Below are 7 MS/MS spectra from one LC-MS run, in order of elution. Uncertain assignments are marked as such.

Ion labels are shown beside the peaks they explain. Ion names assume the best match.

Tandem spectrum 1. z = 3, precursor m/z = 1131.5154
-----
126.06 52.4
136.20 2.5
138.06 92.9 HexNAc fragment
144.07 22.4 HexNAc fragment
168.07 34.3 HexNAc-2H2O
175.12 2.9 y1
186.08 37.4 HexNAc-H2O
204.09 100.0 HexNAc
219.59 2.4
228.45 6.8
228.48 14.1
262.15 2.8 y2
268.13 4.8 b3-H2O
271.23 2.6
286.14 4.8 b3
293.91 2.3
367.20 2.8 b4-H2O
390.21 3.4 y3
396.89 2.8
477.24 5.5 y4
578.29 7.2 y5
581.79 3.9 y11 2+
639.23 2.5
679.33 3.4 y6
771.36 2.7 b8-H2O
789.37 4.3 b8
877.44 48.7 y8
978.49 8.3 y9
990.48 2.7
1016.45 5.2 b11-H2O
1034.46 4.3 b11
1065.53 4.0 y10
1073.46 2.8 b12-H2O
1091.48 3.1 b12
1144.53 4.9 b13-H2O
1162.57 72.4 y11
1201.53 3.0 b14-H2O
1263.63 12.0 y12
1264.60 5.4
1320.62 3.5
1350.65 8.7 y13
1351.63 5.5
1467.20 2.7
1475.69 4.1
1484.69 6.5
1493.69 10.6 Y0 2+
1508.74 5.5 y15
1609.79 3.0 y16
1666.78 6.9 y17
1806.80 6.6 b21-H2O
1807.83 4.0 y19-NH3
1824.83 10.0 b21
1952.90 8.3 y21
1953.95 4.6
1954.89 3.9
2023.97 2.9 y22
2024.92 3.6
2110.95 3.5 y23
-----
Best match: TPSVSTSESSAGAGTGTGTSTPSTPTTTSQSR and O-linked sugar of composition HexNAc2 (+406.159 Da), position not fixed by the fragments, very likely, 90%

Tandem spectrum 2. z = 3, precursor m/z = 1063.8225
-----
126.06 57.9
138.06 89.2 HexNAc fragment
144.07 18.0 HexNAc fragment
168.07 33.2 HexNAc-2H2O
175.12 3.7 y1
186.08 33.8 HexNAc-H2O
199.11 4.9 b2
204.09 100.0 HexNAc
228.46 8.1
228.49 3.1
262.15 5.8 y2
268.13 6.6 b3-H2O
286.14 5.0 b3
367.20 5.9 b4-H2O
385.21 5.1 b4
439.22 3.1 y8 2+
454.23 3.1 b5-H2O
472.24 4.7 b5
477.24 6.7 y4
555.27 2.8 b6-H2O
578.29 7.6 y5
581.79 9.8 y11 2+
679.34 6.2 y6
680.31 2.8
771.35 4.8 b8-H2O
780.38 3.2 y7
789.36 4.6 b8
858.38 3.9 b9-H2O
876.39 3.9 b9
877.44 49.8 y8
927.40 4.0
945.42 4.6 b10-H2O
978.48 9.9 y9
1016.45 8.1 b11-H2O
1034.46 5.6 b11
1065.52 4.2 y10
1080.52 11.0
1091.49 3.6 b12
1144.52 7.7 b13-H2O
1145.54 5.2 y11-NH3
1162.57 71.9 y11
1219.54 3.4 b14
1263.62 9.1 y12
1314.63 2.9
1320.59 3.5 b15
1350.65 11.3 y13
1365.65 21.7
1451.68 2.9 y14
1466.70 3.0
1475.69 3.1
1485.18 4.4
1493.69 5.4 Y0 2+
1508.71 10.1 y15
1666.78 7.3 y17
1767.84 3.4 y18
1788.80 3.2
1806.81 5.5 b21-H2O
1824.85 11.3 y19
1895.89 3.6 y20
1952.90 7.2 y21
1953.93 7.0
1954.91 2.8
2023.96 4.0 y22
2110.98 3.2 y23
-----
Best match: TPSVSTSESSAGAGTGTGTSTPSTPTTTSQSR and O-linked sugar of composition HexNAc1 (+203.079 Da), position not fixed by the fragments, very likely, 90%

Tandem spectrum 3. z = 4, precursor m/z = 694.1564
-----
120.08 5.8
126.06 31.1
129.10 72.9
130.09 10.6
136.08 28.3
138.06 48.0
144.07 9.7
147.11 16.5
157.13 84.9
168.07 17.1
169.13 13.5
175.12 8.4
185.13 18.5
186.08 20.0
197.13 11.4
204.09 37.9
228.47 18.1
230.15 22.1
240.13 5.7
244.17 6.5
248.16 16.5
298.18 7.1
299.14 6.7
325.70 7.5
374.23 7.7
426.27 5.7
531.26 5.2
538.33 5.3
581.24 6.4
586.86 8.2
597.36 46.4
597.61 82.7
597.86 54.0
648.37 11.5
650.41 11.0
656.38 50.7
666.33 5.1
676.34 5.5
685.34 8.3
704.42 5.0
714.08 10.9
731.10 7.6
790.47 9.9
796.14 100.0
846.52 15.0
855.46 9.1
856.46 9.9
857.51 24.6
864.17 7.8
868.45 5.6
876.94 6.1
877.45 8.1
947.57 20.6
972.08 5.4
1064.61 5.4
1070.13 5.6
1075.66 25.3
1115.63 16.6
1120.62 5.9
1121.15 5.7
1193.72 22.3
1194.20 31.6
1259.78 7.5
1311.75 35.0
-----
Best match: no peptide assigned

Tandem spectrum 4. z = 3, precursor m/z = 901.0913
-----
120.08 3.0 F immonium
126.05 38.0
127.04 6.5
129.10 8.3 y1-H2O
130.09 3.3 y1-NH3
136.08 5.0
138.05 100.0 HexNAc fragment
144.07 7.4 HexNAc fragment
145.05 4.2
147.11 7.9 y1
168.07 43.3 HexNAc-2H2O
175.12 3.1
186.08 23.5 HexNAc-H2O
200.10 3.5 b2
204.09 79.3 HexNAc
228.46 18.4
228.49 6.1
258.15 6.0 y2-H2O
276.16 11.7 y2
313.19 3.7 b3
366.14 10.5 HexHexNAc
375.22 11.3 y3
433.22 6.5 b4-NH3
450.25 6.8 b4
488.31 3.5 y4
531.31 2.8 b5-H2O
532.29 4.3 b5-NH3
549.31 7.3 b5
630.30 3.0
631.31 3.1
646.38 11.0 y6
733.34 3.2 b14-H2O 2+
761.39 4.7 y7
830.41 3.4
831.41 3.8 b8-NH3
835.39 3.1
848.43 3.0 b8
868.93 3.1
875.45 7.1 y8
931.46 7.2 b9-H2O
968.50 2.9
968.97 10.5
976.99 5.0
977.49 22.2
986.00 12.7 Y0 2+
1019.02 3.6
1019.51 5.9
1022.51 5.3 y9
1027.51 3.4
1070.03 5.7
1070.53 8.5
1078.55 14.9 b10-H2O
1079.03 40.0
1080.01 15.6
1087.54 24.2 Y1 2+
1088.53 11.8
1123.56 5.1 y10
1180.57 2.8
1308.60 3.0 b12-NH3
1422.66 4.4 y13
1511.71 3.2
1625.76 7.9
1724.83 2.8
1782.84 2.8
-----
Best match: QAIHVGN[Glycan:HexNAc2Hex2]QTFNDGTIVEK, very likely, 90%
PTMs: an N-glycan of composition HexNAc2Hex2 on N7

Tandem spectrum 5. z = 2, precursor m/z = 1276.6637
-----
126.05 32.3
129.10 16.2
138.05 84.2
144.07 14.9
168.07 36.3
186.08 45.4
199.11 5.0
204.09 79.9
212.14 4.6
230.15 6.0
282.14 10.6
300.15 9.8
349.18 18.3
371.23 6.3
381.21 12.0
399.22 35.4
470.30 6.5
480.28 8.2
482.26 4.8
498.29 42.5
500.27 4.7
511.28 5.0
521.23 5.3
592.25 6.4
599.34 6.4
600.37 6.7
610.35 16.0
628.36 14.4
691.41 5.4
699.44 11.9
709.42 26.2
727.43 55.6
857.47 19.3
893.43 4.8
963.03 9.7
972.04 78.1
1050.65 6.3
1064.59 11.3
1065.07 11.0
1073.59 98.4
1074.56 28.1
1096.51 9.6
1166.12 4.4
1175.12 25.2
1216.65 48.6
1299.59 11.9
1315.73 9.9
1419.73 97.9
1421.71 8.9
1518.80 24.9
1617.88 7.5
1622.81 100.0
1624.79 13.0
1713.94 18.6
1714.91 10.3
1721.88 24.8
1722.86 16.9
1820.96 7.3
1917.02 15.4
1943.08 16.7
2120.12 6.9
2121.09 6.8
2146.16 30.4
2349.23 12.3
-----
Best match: no reliable match

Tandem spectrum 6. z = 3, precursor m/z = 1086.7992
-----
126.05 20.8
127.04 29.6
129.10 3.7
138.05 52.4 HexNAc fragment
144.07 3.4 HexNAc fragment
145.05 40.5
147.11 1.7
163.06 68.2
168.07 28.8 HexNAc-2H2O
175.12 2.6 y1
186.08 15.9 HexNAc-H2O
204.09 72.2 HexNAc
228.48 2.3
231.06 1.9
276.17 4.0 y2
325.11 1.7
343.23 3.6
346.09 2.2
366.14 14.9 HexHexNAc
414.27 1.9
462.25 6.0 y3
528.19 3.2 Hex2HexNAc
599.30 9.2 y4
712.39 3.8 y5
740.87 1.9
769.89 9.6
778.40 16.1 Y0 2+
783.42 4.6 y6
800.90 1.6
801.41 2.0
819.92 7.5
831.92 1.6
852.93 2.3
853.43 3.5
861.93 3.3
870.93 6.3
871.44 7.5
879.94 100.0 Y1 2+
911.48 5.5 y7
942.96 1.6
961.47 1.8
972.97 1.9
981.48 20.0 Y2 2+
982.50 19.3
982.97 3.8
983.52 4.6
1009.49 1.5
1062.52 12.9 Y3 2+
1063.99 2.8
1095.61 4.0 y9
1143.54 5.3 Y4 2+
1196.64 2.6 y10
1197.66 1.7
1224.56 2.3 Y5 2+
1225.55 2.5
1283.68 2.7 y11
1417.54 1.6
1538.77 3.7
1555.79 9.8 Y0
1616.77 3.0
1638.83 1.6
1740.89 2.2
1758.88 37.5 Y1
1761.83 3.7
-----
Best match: SAN[Glycan:HexNAc2Hex8]STLAQALHWTR, very likely, 90%
PTMs: an N-glycan of composition HexNAc2Hex8 on N3

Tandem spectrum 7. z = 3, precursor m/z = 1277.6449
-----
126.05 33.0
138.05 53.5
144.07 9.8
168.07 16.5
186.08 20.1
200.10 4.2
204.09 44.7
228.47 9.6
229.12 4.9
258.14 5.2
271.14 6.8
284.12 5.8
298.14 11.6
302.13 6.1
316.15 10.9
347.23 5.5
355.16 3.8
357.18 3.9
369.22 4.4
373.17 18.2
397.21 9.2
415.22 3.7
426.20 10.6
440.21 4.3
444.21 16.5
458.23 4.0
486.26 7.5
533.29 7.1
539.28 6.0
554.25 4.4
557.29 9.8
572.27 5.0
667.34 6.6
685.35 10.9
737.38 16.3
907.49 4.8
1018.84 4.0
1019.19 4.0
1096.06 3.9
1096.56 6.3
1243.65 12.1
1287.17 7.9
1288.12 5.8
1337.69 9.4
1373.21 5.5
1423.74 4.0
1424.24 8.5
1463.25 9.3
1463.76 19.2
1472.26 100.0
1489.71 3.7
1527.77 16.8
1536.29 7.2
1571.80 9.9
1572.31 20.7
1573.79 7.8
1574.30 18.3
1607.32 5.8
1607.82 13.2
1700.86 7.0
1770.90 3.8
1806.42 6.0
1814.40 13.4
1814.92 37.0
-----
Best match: unknown

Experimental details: Sample: Homo sapiens. Conditions of this sample: strain: HEK-293T; material: nuclear extract; extract: mNeonGreen-Trap immunoprecipitation. Proteolysis was carried out with trypsin. Instrument: Orbitrap Exploris 480; fragmentation: HCD.